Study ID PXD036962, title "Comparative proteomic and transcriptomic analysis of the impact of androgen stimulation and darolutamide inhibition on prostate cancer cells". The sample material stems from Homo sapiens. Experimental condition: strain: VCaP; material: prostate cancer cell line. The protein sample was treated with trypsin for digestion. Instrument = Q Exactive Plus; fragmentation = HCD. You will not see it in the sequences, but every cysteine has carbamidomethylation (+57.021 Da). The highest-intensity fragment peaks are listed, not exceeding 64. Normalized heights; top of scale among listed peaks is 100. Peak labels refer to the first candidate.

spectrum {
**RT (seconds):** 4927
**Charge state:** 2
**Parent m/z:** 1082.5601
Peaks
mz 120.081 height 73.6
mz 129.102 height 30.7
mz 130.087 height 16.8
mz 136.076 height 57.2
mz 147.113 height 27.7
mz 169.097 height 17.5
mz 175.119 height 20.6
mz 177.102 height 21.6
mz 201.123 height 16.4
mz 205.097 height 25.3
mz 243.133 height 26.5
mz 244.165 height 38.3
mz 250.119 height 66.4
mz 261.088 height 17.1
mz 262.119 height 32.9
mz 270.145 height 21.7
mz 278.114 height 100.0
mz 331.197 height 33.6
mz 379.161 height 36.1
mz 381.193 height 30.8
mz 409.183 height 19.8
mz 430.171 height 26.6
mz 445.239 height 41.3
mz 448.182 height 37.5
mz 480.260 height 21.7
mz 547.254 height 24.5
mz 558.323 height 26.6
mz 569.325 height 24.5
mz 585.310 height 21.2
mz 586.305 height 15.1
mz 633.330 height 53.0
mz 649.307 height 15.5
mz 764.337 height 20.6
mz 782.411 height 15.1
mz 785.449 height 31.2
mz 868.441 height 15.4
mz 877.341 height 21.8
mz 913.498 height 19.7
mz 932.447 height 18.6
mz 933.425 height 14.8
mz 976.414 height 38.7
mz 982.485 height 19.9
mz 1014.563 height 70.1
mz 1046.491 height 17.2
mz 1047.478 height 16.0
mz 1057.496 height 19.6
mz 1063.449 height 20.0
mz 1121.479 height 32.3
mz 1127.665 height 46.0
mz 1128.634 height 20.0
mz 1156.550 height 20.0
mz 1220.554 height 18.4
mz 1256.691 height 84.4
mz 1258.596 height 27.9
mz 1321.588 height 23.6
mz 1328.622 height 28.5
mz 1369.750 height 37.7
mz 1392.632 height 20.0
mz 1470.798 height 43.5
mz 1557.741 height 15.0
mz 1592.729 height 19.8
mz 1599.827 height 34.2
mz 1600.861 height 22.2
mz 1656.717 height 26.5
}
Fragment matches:
147.113  y1 +K
244.165  y2 +P
331.197  y3 +S
445.239  y4 +N
558.323  y5 +L
785.449  y7 +NL
913.498  y8 +Q
1014.563  y9 +T
1256.691  y11 +EI
1369.750  y12 +L
1470.798  y13 +T
278.114  b2 +NY
379.161  b3 +T
129.102  y1-H2O
130.087  y1-NH3
261.088  b2-NH3
448.182  b4-H2O
547.254  b5-H2O
250.119  a2
243.133  int(LE)
136.076  imm Y
Leading candidate: NYTSVETLEITQNLLNSPK (confidence 0.99)
Calculated monoisotopic mass: 2163.1059 Da
Error: -0.1 ppm
Protein match: Protein GREB1 (GREB1, Q4ZG55)
Location: 922-940
Taxon: Homo sapiens
Order not fixed by the main ion series: N1-Y2, S4-E6, E9-I10, N13-L14